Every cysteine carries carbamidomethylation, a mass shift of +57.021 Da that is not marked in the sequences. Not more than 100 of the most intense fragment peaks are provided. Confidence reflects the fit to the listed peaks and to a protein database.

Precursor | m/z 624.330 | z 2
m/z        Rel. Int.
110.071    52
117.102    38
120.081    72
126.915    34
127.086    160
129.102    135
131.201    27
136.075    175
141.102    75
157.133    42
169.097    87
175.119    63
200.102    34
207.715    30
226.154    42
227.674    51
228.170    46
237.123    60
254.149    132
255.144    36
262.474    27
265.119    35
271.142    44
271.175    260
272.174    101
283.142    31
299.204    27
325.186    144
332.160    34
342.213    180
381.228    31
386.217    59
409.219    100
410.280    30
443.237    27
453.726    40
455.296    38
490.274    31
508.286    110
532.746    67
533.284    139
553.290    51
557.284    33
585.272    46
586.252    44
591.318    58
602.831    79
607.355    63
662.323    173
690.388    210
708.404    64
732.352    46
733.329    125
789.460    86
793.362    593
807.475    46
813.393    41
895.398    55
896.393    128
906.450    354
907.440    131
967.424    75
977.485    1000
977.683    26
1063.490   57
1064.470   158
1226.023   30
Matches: {"VK(carb)AIMEFNPR": "likely, 65%", "(carb)-VKAIMEFNPR": "unlikely, 25%"}
Localization is not certain.
From protein: Integrin alpha-M (ITGAM, P11215)
Residues: 620-629
Protein's organism: Homo sapiens
Measured neutral mass: 1246.645 Da
Annotated peaks for the leading candidate: 120.08 (immonium F); 175.12 (y(1)); 254.15 (b(2)-NH3); 255.14 (y(2)-NH3); 271.18 (b(2)); 272.17 (y(2)); 325.19 (b(3)-NH3); 342.21 (b(3)); 386.22 (y(3)); 453.73 (y(7)++); 455.30 (b(4)); 533.28 (y(4)); 662.32 (y(5)); 793.36 (y(6)); 906.45 (y(7)); 977.49 (y(8))

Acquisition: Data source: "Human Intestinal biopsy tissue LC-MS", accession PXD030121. The sample was sourced from Homo sapiens. Recorded for this sample: material: colon biopsy tissue; clinical group: severe ulcerative colitis; treatment: none (no infliximab history). Proteins were cut into peptides with trypsin. The peptide ions were fragmented by HCD; the mass spectrometer was Orbitrap Exploris 480.